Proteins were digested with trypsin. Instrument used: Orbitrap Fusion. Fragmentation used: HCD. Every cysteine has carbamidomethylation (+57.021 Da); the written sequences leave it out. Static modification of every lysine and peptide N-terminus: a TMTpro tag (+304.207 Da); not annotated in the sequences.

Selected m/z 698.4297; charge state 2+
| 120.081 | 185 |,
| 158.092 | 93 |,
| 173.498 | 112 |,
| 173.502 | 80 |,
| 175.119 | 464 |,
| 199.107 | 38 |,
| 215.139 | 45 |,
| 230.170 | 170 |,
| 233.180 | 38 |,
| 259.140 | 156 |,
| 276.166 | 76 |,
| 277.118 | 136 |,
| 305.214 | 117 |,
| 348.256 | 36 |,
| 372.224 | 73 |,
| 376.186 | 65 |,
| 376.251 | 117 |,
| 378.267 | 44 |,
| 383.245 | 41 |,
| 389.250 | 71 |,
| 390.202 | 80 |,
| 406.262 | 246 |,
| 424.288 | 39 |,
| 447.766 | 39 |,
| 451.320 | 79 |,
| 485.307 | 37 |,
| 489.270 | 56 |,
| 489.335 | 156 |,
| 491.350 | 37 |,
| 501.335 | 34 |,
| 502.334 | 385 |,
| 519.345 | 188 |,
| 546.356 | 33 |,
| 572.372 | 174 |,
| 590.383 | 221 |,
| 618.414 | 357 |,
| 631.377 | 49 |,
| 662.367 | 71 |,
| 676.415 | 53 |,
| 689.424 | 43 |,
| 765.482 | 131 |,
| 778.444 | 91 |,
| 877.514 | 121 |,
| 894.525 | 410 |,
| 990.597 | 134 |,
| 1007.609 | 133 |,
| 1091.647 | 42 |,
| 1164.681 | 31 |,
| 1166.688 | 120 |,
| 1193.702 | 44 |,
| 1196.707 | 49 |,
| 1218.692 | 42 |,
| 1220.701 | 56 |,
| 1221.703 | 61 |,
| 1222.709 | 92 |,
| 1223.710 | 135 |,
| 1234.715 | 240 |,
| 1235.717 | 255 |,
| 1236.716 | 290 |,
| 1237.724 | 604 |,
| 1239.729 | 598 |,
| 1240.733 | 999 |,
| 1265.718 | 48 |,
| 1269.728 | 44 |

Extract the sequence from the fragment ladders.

Precursor (2+) at m/z 698.4297: neutral mass 1394.845 Da.

The y ladder begins at 19.018 (water plus a proton) and is read from the C-terminus:
y1 175.119: +156.101 = R
y2 276.166: +101.047 = T
y3 389.250: +113.084 = L/I
y4 502.334: +113.084 = L/I
y5 631.377: +129.043 = E
y6 778.444: +147.067 = F
y7 877.514: +99.070 = V
y8 990.597: +113.083 = L/I
From: last y ion; to: whole peptide (MH+); difference: 405.26 = T with the terminal +304.21

Stepping through the b ions from the N-terminus, beginning from a proton (1.007):
b1 406.262: +405.255 = T with the terminal +304.21
b2 519.345: +113.083 = L/I
b3 618.414: +99.069 = V
b4 765.482: +147.068 = F
b5 894.525: +129.043 = E
b6 1007.609: +113.084 = L/I
What is left from the last b ion to MH+ less water: 370.23 = residues left unassigned

Peptide: TIVFELLTR | calculated mass: 1394.846 Da. The masses do not tell L from I, so that choice is not read from the ladders.

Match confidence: very strong, 99%
Marked peaks:
120.081 → imm(F)
158.092 → y1-NH3
175.119 → y1
259.140 → y2-NH3
276.166 → y2
305.214 → whole tag
372.224 → y3-NH3
376.186 → int. VFE
378.267 → a1
389.250 → y3
390.202 → int. FEL
406.262 → b1
485.307 → y4-NH3
489.270 → int. IVFE
491.350 → a2
501.335 → b2-H2O
502.334 → y4
519.345 → b2
618.414 → b3
631.377 → y5
689.424 → precursor-H2O²⁺
765.482 → b4
778.444 → y6
877.514 → y7
894.525 → b5
990.597 → y8
1007.609 → b6